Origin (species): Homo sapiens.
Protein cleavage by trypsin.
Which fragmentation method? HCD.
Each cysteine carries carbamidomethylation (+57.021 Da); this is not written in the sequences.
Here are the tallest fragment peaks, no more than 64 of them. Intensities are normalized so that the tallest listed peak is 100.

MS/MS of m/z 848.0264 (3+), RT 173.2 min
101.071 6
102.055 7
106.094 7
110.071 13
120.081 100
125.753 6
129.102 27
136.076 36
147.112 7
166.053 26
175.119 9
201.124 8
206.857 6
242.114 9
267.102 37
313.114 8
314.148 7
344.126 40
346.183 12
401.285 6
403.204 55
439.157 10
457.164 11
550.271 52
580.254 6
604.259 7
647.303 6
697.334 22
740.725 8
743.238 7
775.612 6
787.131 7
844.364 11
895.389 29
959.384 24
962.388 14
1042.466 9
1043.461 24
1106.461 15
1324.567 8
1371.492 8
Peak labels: y1 +R at 175.119 | y4 +GGG at 346.183 | y5 +G at 403.204 | y6 +F at 550.271 | y7 +F at 697.334 | y8 +M[+15.9949] at 844.364 | y10 +FD at 1106.461 | y10-CH4SO at 1042.466 | b4-H2O at 313.114 | b6-H2O at 457.164 | b11-H2O at 962.388 | a1 at 102.055 | internal GSP at 242.114 | internal PMD at 344.126 | F immonium at 120.081
Possible sequences:
#1 EGGSGSPSFSSPMDIFDM[+15.9949]FFGGGGR (confidence 90%)
Mods: oxidation on M18
Theoretical neutral mass: 2541.0577 Da
Bonds covered: 7 of 24
Protein's organism: Homo sapiens
Precursor neutral mass: 2541.057 Da
Residues the ladder does not order: E1-I15, F16-D17